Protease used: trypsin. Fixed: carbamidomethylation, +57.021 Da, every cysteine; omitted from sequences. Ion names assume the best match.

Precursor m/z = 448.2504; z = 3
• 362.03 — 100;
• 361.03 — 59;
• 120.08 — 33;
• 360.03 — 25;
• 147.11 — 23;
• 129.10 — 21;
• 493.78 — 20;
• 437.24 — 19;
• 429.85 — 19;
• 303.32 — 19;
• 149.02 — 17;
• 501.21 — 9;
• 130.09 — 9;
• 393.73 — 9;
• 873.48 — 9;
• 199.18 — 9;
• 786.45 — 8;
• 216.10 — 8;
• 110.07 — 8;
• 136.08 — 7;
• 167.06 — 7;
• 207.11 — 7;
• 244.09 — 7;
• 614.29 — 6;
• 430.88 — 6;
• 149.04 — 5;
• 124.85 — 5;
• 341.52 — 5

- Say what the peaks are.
  147.11 y1 +K | 786.45 y6 | 393.73 y6(2+) | 873.48 y7 +S | 437.24 y7(2+) | 493.78 y8(2+) +L | 244.09 b2 +NE | 129.10 y1-H2O | 130.09 y1-NH3 | 216.10 a2 | 501.21 SFHE internal | 110.07 imm. H | 120.08 imm. F

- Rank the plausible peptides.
  NEILSFHEILK 0.99

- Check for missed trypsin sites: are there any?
  None.

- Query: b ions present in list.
  b2.

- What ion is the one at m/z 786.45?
  That's y6 at m/z 786.45, in other words the last 6 residues (FHEILK), charge 1+.

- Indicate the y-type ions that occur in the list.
  y1, y6, y7 and y8.